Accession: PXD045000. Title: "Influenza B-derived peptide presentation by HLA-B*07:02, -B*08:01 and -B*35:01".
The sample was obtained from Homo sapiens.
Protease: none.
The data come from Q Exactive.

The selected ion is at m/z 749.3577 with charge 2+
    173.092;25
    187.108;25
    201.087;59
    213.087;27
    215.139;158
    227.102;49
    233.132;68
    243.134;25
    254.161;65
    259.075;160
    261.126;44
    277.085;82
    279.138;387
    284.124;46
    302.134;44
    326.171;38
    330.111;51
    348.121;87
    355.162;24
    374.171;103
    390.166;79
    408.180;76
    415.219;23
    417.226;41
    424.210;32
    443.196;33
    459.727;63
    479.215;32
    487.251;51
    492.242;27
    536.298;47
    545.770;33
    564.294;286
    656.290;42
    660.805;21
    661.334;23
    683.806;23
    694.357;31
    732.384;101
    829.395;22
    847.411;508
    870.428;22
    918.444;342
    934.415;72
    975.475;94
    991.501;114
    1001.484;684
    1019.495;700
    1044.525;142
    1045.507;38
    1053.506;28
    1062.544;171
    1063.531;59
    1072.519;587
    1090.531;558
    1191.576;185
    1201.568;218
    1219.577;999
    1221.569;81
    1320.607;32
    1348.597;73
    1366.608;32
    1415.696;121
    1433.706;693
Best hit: RPYFPADATAEM[+15.9949]L - 0.99
PTMs: oxidation on M12
Calculated monoisotopic mass: 1496.6970 Da
Share of listed intensity explained: 80%
Bond coverage: 10 of 12
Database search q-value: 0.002
Source protein: Proteasome activator complex subunit 4 (PSME4, Q14997)
Assignments: b11 = 1219.577; b9 = 1019.495; b9-H2O = 1001.484; b10-H2O = 1072.519; b10 = 1090.531; b7 = 847.411; y2 = 279.138; b8 = 918.444; b4 = 564.294; b11-H2O = 1201.568; a11 = 1191.576; a10 = 1062.544; internal-EM[+15.9949]-H2O = 259.075; y2-CH4SO = 215.139; a9 = 991.501; b6 = 732.384; internal-AEM[+15.9949] = 348.121; internal-EM[+15.9949] = 277.085; y3-H2O = 390.166; y3 = 408.180; b12-H2O = 1348.597; y9 = 934.415; b2 = 254.161; b8++ = 459.727; internal-AE = 201.087; internal-AEM[+15.9949]-H2O = 330.111; a4 = 536.298; internal-PAD = 284.124; internal-TAE = 302.134; y2-H2O = 261.126; b3 = 417.226; b10++ = 545.770; b7++ = 424.210; b12 = 1366.608; y4 = 479.215; internal-AT = 173.092; internal-PADA = 355.162; y4-CH4SO = 415.219; b12++ = 683.806; b7-H2O = 829.395